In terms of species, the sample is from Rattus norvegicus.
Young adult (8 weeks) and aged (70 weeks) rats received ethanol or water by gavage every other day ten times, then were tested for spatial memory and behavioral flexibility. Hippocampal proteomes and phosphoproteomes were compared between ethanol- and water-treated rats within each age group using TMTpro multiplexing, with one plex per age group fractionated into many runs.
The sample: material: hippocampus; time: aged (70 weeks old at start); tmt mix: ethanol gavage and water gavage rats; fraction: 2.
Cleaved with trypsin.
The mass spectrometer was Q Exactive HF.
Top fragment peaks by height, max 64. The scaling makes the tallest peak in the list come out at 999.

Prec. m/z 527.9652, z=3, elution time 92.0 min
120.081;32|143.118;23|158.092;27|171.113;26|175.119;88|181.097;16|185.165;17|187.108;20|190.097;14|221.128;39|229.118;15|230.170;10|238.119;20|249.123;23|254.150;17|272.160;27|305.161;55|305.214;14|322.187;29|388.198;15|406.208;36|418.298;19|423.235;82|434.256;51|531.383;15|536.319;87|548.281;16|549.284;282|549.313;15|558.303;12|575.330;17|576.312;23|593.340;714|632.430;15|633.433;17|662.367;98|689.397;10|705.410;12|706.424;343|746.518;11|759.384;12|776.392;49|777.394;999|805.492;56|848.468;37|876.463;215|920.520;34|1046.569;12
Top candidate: (tmtpro)-EDLDVLGLTFR
Conf.: more likely than not
Alternatives: (tmtpro)-EDIDVIGLTFR, less likely
Measured neutral mass: 1580.874 Da
Identified fragments (top candidate):
120.081,F immonium
143.118,int(LG-CO)
158.092,y1-NH3
171.113,int(LG)
175.119,y1
221.128,int(TF-CO)
229.118,int(DL)
249.123,int(TF)
254.150,int(GLT-H2O)
272.160,int(GLT)
305.161,y2-NH3
305.214,intact tag
322.187,y2
406.208,y3-NH3
423.235,y3
434.256,b1
536.319,y4
549.284,b2
575.330,y5-H2O
576.312,y5-NH3
593.340,y5
662.367,b3
689.397,y6-NH3
706.424,y6
759.384,b4-H2O
777.394,b4
805.492,y7
848.468,a5
876.463,b5
920.520,y8
1046.569,b7